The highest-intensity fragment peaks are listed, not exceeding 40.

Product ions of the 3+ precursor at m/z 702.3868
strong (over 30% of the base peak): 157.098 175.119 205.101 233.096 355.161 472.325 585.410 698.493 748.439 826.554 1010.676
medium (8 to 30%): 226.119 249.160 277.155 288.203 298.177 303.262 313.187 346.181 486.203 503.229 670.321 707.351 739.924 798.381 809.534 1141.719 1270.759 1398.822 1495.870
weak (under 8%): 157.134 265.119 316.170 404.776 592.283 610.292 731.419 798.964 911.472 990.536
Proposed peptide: TMLYTPQEMK(+56.03)QIIK(+56.03)IR [0.90]
Elemental formula: C95H161N23O26S2
Monoisotopic mass: 2104.1425 Da
Precursor mass error: -1.8 ppm
Matched intensity: 87%
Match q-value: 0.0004
Species: Homo sapiens
Observed mass: 2104.139 Da
Stretches of unproven order: T1-M2
What each peak is: 175.119 y1; 205.101 a2; 226.119 internal-PQ; 233.096 b2; 249.160 internal-LY-CO; 265.119 internal-YT; 277.155 internal-LY; 288.203 y2; 313.187 internal-K(+56.03)Q; 316.170 internal-MK(+56.03); 346.181 b3; 355.161 internal-PQE; 472.325 y3; 486.203 internal-PQEM; 585.410 y4; 592.283 b5-H2O; 610.292 b5; 670.321 internal-PQEMK(+56.03); 698.493 y5; 707.351 b6; 739.924 y11-NH3^2; 748.439 y11^2; 798.381 internal-PQEMK(+56.03)Q; 798.964 y12^2; 809.534 y6-NH3; 826.554 y6; 1010.676 y7; 1141.719 y8; 1270.759 y9; 1398.822 y10; 1495.870 y11

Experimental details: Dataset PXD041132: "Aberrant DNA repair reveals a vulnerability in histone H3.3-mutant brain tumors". Derived from Homo sapiens. Sample conditions: strain: U2OS; material: cells (histone gel bands from total extract). The proteins had been digested by trypsin. MS2 spectra: HCD, acquired on Q Exactive HF.